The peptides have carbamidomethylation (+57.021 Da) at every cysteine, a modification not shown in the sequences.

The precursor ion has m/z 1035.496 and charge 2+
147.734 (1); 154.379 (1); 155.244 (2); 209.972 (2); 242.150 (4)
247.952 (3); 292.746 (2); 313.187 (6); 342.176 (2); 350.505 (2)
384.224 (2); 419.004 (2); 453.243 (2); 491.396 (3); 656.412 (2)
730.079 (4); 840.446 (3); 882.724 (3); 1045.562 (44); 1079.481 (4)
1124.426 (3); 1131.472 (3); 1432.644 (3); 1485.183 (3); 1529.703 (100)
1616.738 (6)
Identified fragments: no assignments
Likeliest peptide: no reliable match
Neutral mass: 2068.977 Da

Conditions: Sample from Mus musculus. Proteolysis was carried out with trypsin. The mass spectrometer was Q Exactive HF. Fragment m/z values are singly charged equivalents where a charge could be assigned, and as recorded otherwise.